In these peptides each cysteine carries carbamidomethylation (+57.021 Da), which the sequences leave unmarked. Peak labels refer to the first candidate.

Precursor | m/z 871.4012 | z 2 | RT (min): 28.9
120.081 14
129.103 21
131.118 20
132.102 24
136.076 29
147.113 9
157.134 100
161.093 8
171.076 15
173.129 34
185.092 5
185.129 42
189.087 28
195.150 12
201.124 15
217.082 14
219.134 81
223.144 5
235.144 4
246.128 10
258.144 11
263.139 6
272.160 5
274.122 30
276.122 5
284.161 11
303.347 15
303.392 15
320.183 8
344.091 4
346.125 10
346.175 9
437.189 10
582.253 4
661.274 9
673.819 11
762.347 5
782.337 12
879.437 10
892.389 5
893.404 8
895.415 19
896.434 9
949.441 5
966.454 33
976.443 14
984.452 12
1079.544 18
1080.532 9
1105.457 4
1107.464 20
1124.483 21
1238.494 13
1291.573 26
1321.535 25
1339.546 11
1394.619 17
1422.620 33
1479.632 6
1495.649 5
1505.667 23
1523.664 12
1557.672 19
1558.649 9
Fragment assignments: y1 +I = 132.102; y2 +S = 219.134; y3 +T = 320.183; y9 = 984.452; y14 = 1557.672; b2 +AI = 185.129; b3 +S = 272.160; b8 = 895.415; b9 +A = 966.454; b10 +L = 1079.544; b12 +N[-17.0265]D = 1291.573; b13 +M = 1422.620; b14 +T = 1523.664; b14^2 = 762.347; y2-H2O = 201.124; b14-H2O = 1505.667; a2 = 157.134; a13 = 1394.619; TS-CO internal = 161.093; TS-H2O internal = 171.076; TS internal = 189.087; SE internal = 217.082; N[-17.0265]DM internal = 344.091; SEE internal = 346.125
Best hit: AISEELDHALN[-17.0265]DMTSI (prob. 75%)
Precursor neutral mass: 1740.788 Da

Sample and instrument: The biological material was derived from Homo sapiens. Experimental condition: material: cell-derived xenograft tumor; extract: HA-agarose immunoprecipitate, tryptic digest. Proteins were digested with trypsin. Instrument used: Q Exactive HF. Fragmentation used: HCD.